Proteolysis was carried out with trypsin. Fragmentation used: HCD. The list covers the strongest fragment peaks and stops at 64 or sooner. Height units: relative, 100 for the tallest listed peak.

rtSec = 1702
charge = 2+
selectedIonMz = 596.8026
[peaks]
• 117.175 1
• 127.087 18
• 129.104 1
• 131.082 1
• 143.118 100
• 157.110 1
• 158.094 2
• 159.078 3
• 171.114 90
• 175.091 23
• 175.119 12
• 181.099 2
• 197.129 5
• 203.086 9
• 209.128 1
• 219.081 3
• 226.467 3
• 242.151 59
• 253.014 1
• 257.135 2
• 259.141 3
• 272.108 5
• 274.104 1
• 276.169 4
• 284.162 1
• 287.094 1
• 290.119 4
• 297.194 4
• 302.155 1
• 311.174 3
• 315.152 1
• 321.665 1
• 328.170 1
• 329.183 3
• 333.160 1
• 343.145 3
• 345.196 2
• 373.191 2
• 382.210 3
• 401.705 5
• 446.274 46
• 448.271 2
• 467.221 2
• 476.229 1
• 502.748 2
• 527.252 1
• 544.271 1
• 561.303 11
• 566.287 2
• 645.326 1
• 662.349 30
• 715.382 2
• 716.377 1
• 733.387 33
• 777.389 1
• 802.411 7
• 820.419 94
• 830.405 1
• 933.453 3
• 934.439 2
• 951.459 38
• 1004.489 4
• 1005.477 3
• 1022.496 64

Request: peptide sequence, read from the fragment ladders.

Precursor (2+) at m/z 596.8026: neutral mass 1191.591 Da.

y series (read from the C-terminus; start 19.018, water plus a proton):
y1 175.119: +156.101 = R
y2 276.169: +101.050 = T
y4 446.274: +170.105 = possibly A + V, or G + L/I
y5 561.303: +115.029 = D
y6 662.349: +101.046 = T
y7 733.387: +71.038 = A
y8 820.419: +87.032 = S
y9 951.459: +131.040 = M
y10 1022.496: +71.037 = A
Whole peptide (MH+) minus the last y ion: 170.10 = possibly A + V, or G + L/I

b fragments, read from the N-terminus, starting with one proton (1.007):
b2 171.114: +170.107 = possibly A + V, or G + L/I
b3 242.151: +71.037 = A
b4 373.191: +131.040 = M

These steps get as far as (170.107 Da)AMSATD(170.105 Da)TR, leaving the gaps open.

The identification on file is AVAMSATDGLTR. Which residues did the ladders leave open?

- AV: calculated 170.106, observed 170.107
- GL: calculated 170.106, observed 170.105
The peptide's calculated mass is 1191.592 Da.

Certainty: confident
Annotation: 143.118 is a2 | 820.419 is y8 | 171.114 is b2 | 1022.496 is y10 | 242.151 is b3 | 446.274 is y4 | 951.459 is y9 | 733.387 is y7 | 662.349 is y6 | 175.091 is internal AM-CO | 175.119 is y1 | 561.303 is y5 | 203.086 is internal AM | 802.411 is y8-H2O | 401.705 is y8-H2O^2+ | 272.108 is internal AMS-H2O | 290.119 is internal AMS | 276.169 is y2 | 1004.489 is y10-H2O | 219.081 is internal MS | 259.141 is y2-NH3 | 933.453 is y9-H2O | 1005.477 is y10-NH3 | 159.078 is internal SA | 158.094 is y1-NH3 | 934.439 is y9-NH3 | 502.748 is y10-H2O^2+ | 715.382 is y7-H2O | 345.196 is a4 | 373.191 is b4 | 302.155 is internal VAM | 157.110 is y1-H2O | 476.229 is y9^2+ | 645.326 is y6-NH3 | 544.271 is y5-NH3 | 274.104 is internal TDG | 131.082 is internal SA-CO